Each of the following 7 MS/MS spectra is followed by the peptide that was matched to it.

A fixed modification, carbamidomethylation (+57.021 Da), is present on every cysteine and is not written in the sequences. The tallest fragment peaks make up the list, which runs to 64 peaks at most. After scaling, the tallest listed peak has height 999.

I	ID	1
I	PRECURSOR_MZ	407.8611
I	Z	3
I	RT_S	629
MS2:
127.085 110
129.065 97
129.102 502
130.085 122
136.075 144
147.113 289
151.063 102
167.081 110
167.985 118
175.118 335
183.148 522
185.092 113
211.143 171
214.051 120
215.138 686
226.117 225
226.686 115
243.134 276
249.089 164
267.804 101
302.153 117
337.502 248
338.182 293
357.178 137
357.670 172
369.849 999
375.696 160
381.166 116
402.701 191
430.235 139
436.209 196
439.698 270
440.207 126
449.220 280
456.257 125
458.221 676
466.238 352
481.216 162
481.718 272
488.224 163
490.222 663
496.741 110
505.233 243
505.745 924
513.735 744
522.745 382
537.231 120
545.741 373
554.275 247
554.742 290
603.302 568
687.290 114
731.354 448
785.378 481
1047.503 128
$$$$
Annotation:
175.12	y1
338.18	y2
466.24	y3
603.30	y4
302.15	y4^2
731.35	y5
439.70	y6^2
490.22	y7^2
554.74	y8^2
243.13	b2
449.22	y3-NH3
357.67	y5-NH3^2
458.22	y7-CH4SO^2
481.22	y7-H2O^2
522.75	y8-CH4SO^2
545.74	y8-H2O^2
215.14	a2
136.08	imm. Y
Matches:
#1 LETM[Oxidation]QHQYR (99%)

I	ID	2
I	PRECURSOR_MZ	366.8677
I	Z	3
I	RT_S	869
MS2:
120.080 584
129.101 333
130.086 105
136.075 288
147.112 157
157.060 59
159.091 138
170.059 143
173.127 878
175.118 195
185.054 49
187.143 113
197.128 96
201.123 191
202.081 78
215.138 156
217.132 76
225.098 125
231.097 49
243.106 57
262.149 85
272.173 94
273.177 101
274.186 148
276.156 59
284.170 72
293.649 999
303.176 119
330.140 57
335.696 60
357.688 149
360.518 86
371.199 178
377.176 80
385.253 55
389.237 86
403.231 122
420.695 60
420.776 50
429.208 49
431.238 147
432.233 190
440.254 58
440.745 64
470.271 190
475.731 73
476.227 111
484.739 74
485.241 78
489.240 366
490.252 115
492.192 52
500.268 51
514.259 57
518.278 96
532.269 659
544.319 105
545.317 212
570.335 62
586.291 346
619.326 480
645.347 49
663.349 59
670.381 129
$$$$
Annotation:
147.11	y1
284.17	y2
371.20	y3
470.27	y4
670.38	y6
335.70	y6^2
202.08	b2
330.14	b3
429.21	b4
129.10	y1-H2O
130.09	y1-NH3
440.25	y8-H2O^2
440.75	y8-NH3^2
185.05	b2-NH3
Matches:
#1 SNQVSLVSHK (90%)

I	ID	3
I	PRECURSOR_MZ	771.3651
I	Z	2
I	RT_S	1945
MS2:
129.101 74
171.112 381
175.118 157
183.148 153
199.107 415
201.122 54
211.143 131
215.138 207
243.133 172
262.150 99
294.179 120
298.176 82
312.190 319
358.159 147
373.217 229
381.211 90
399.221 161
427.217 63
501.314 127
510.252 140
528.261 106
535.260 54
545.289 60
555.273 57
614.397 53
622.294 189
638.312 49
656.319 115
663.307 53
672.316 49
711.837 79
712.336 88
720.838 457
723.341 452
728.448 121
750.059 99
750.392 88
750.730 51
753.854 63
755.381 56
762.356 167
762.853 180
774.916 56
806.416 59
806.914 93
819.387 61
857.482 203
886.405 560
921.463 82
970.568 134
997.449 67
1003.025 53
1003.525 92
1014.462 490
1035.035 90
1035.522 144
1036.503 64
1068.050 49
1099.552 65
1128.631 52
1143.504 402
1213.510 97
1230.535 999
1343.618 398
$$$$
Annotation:
175.12	y1
262.15	y2
535.26	y4
622.29	y5
723.34	y6
886.41	y7
1014.46	y8
1143.50	y9
1230.54	y10
1343.62	y11
672.32	y11^2
720.84	y12^2
199.11	b2
312.19	b3
399.22	b4
528.26	b5
656.32	b6
819.39	b7
1213.51	y10-NH3
663.31	y11-H2O^2
711.84	y12-H2O^2
294.18	b3-H2O
381.21	b4-H2O
510.25	b5-H2O
638.31	b6-H2O
171.11	a2
762.36	precursor-H2O^2
762.85	precursor-NH3^2
183.15	int(PL-CO)
201.12	int(LS)
211.14	int(PL)
298.18	int(PLS)
427.22	int(PLSE)
555.27	int(PLSEQ)
712.34	y12-H2O^2 M+1
Matches:
#1 TPLSEQYTSCLSR (99%)

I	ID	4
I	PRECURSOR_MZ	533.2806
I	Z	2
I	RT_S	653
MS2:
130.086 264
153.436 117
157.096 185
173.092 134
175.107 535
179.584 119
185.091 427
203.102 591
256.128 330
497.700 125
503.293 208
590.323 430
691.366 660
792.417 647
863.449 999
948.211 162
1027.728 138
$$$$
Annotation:
503.29	y5
590.32	y6
691.37	y7
792.42	y8
863.45	y9
203.10	b2
185.09	b2-H2O
256.13	b3-H2O
175.11	a2
173.09	int(TA)
Matches:
#1 TTATTSSAAVR (99%)

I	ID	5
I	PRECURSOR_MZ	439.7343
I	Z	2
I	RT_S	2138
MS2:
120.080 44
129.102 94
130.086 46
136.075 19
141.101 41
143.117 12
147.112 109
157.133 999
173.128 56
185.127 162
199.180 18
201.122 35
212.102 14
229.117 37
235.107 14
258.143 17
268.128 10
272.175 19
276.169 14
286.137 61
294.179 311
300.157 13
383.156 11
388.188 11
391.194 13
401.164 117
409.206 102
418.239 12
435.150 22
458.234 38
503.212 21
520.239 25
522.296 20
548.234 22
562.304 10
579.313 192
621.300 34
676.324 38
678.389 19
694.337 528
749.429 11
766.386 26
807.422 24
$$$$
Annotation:
147.11	y1
294.18	y2
409.21	y3
579.31	y5
694.34	y6
807.42	y7
185.13	b2
300.16	b3
129.10	y1-H2O
130.09	y1-NH3
276.17	y2-H2O
391.19	y3-H2O
676.32	y6-H2O
157.13	a2
201.12	int(ID-CO)
229.12	int(ID)
286.14	int(IDG)
401.16	int(DGID)
120.08	imm. F
Matches:
#1 AIDGIDFK (99%)

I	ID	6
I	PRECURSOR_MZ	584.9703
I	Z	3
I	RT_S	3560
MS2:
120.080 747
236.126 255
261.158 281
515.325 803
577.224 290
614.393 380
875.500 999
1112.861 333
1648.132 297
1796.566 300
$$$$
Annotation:
515.33	y4
614.39	y5
875.50	y7
577.22	b5
120.08	imm. F
Matches:
#1 CTVSESTINFVNLLR (90%)

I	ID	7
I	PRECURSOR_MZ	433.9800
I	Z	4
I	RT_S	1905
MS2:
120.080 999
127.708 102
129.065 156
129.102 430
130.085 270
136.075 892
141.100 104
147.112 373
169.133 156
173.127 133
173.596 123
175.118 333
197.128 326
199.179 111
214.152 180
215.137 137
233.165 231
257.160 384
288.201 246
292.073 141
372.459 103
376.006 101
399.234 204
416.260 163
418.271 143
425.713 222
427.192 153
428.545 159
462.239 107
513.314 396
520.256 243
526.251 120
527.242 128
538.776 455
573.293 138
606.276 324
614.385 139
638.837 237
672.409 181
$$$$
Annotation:
175.12	y1
288.20	y2
416.26	y3
513.31	y4
257.16	y4^2
538.78	y8^2
638.84	y10^2
399.23	y3-NH3
527.24	b5-NH3
520.26	b9-H2O^2
214.15	a2
136.08	imm. Y
Matches:
#1 QLSQSLDREYPQIR (90%)

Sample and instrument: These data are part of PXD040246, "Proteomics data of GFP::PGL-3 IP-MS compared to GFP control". Source species: Caenorhabditis elegans. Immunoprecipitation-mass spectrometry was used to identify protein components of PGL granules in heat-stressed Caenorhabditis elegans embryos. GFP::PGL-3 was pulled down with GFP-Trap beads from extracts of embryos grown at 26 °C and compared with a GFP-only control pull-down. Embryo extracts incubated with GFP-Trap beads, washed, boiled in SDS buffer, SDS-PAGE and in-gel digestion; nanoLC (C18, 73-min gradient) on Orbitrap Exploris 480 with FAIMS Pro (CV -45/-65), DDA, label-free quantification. The sample: material: embryos; treatment: heat stress (26 °C); extract: GFP-Trap immunoprecipitation. enzyme=trypsin. These are HCD spectra acquired on Orbitrap Exploris 480.